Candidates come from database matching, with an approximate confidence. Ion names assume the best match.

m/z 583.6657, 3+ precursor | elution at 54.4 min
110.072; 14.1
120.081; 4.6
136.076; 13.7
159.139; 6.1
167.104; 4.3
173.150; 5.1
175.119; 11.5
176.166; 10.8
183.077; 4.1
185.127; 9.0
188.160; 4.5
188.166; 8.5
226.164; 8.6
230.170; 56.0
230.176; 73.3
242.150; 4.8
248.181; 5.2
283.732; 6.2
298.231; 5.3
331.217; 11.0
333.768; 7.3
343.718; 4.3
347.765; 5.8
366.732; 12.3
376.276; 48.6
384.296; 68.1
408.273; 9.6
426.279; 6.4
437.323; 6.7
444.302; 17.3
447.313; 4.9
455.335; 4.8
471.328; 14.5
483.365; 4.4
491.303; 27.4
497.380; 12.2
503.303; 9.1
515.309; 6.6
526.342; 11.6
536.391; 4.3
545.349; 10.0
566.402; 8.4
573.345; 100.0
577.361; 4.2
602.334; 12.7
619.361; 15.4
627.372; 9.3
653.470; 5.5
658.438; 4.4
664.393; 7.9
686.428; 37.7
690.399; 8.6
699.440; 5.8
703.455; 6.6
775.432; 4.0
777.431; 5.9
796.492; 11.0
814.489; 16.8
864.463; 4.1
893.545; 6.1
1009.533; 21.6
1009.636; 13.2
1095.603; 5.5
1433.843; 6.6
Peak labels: 376.276 [y1 +K[TMT6plex]]; 491.303 [y2 +D]; 619.361 [y3 +Q]; 690.399 [y4 +A]; 777.431 [y5 +S]; 864.463 [y6 +S]; 331.217 [b1 +[TMT6plex]-T]; 444.302 [b2 +L]; 573.345 [b3 +E]; 686.428 [b4 +L]; 814.489 [b5 +Q]; 602.334 [y3-NH3]; 545.349 [a3]; 658.438 [a4]; 230.170 [tag ion]
Best match: [TMT6plex]-TLELQASSAQDK[TMT6plex] [99%]
Modified residues: a TMT 6/10/11-plex tag on the N-terminus and a TMT 6/10/11-plex tag on K12
Error: +1.8 ppm
Explained intensity: 43%
Bonds covered: 11 of 11
Protein: FYVE, RhoGEF and PH domain-containing protein 4 (FGD4, Q96M96)
Residues: 498-509
Organism: Homo sapiens
Order not shown by the fragments: none

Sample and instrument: Sample: Homo sapiens. The sample: run type: fraction series; material: cells; fraction: 4. Proteolysis: trypsin. The instrument in this experiment was Q Exactive HF; ions were fragmented by HCD.